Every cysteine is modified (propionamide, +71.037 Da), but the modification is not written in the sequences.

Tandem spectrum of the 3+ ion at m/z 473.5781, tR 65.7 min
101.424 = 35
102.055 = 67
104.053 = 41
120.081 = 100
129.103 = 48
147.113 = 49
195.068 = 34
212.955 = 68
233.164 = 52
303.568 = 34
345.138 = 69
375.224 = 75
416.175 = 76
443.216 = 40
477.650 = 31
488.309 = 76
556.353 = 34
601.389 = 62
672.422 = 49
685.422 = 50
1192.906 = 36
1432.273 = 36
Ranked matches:
* TQDAMEAALLVEK (prob. 0.99)
Molecular formula: C60H103N15O22S
Precursor mass error: +0.1 ppm
Backbone bonds with an ion: 7 of 12
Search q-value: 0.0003
Annotated peaks: 488.31: y4; 416.18: b4; 375.22: y3; 345.14: b3; 102.06: imm(E); 601.39: y5; 147.11: y1; 672.42: y6; 129.10: y1-H2O; 104.05: imm(M)

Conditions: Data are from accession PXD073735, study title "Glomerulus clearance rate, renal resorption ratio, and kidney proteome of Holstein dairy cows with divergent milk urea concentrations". Biological source: Bos taurus. Sample details: strain: German Holstein; material: kidney cortex and medulla; medium: total mixed ration, 15% crude protein. Proteolytic enzyme: trypsin. Which instrument? Q Exactive HF.